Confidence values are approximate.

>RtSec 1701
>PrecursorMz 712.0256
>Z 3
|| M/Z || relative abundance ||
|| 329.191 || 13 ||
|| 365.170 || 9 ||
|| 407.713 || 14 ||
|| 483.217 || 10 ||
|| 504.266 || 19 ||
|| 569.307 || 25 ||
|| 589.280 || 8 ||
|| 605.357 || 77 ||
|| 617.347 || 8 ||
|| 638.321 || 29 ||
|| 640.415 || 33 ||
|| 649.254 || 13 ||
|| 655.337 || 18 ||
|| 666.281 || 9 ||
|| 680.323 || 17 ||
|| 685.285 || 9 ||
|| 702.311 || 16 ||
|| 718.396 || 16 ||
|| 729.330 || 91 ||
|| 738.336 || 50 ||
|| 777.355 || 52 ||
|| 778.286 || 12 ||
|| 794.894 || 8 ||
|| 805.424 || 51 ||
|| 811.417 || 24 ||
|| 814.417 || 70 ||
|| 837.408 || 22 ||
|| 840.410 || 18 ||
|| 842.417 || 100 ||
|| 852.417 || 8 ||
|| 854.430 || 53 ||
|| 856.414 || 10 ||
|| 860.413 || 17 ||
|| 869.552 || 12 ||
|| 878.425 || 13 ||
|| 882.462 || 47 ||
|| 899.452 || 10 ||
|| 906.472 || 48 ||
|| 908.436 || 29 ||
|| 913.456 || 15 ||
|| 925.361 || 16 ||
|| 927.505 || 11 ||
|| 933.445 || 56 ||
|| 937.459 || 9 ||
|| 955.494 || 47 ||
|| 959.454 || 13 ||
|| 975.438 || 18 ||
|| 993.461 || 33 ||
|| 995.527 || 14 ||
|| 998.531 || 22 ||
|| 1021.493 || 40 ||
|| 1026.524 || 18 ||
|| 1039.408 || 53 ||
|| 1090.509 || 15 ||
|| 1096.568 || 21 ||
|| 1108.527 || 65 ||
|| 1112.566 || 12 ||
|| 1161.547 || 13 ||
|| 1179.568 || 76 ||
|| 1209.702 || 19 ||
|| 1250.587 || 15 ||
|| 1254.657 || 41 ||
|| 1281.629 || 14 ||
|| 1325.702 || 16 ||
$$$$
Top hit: VTRPDC[Carbamidomethyl]ILASN[Deamidated]TSTIDIEK [confident, 99%]
Matched intensity: 43%
Backbone bonds with an ion: 11 of 18
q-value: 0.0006
Fragment ions:
y4	504.266
y5	617.347
y6	718.396
y7	805.424
y8	906.472
y9	1021.493
y10	1108.527
y11	1179.568
b5	569.307
b6	729.330
b6 2+	365.170
b7	842.417
b8	955.494
b9	1026.524
y10-H2O	1090.509
y11-H2O	1161.547
y12-NH3 2+	638.321
a7	814.417
a8	927.505

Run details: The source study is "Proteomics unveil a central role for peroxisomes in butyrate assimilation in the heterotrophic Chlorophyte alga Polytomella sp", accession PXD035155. The sample is from Polytomella sp. SAG 198.80. Conditions of this sample: strain: SAG 198.80; material: cells; medium: HBP medium with butyrate (1 gC/L); time: exponential growth phase. Enzyme: trypsin. Note that the instrument was Q Exactive HF.